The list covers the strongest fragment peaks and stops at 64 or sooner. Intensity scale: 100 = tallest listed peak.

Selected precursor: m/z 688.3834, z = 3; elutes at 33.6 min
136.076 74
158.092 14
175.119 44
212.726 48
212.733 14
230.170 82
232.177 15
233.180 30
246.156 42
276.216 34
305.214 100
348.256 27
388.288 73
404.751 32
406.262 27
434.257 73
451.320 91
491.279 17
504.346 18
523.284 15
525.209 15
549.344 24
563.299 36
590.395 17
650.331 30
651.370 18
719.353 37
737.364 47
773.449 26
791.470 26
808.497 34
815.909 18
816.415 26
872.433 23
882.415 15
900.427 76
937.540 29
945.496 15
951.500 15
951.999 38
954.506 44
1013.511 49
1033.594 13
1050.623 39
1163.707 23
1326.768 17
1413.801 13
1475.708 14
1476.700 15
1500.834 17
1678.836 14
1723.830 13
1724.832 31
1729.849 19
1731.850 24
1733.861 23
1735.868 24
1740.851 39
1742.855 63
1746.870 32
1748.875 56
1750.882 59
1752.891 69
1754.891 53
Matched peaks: 136.076 [imm(Y)], 305.214 [intact tag], 404.751 [y4²⁺], 406.262 [a1], 434.257 [b1], 451.320 [y1], 563.299 [b2], 590.395 [y2-NH3], 650.331 [b3], 719.353 [b4-H2O], 737.364 [b4], 791.470 [y4-NH3], 808.497 [y4], 872.433 [a5], 882.415 [b5-H2O], 900.427 [b5], 937.540 [y5], 1013.511 [b6], 1033.594 [y6-NH3], 1050.623 [y6], 1163.707 [y7], 1326.768 [y8], 1413.801 [y9], 1500.834 [y10]
Peptide call: [+304.2071]-EESSYLLESNRK[+304.2071]
Conf.: 99%
Modifications: a TMTpro tag on the N-terminus and a TMTpro tag on K12 | Precursor mass error: +4.5 ppm | Share of listed intensity explained: 43% | Bond coverage: 9 of 11 | Protein's organism: Rattus norvegicus | Observed mass: 2062.128 Da

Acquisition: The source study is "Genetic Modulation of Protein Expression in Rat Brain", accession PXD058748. This sample is of Rattus norvegicus origin. The sample: material: whole brain. The peptides come from proteins digested with trypsin. Note that the data were acquired on Orbitrap Fusion with HCD fragmentation.